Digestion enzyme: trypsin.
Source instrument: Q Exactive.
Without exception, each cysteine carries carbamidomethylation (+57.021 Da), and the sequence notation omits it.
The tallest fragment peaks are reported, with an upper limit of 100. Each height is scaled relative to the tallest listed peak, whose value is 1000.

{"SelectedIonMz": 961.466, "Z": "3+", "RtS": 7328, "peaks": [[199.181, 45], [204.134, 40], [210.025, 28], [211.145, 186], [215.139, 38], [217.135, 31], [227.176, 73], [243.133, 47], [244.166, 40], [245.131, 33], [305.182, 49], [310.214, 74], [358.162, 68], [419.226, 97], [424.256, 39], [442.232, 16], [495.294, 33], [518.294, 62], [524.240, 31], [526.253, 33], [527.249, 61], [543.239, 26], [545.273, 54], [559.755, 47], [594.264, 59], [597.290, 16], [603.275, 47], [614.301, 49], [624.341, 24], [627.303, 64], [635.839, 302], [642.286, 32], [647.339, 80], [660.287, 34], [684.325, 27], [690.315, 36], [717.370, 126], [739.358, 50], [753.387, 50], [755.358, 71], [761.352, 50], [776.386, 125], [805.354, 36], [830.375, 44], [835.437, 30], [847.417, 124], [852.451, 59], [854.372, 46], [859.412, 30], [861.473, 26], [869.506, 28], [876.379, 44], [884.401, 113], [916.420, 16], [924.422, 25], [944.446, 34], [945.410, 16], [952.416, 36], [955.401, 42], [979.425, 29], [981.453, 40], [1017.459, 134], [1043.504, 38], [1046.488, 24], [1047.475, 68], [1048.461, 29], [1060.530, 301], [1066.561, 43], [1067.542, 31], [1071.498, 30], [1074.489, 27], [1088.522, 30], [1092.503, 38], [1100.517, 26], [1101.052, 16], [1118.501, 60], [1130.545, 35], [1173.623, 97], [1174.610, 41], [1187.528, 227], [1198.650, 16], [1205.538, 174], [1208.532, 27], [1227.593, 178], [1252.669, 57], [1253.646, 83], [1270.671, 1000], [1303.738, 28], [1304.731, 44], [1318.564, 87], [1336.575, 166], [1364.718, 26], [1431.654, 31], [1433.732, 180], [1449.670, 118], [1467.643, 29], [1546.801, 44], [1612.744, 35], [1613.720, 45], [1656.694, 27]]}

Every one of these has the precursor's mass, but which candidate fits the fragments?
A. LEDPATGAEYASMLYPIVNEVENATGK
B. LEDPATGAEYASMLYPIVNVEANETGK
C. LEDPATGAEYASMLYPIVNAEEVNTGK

Option C: LEDPATGAEYASMLYPIVNAEEVNTGK.

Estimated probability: 0.99
Annotation: {"y2": 204.134, "y3": 305.182, "y4": 419.226, "y5": 518.294, "y6": 647.339, "y7": 776.386, "y8": 847.417, "y10": 1060.530, "y11": 1173.623, "y12": 1270.671, "y12++": 635.839, "y13": 1433.732, "y13++": 717.370, "y14": 1546.801, "b2": 243.133, "b3": 358.162, "b5": 526.253, "b6": 627.303, "b7": 684.325, "b8": 755.358, "b9": 884.401, "b10": 1047.475, "b11": 1118.501, "b12": 1205.538, "b13": 1336.575, "b14": 1449.670, "b15": 1612.744, "y9-NH3": 944.446, "y10-NH3": 1043.504, "y12-H2O": 1252.669, "y12-NH3": 1253.646, "b12-H2O": 1187.528, "b13-H2O": 1318.564, "b14-H2O": 1431.654, "a2": 215.139, "int. PI": 211.145, "int. ML": 245.131, "int. PIV": 310.214, "int. PIVN": 424.256, "int. PIVNA": 495.294, "int. PATGAE": 527.249, "int. PIVNAE": 624.341}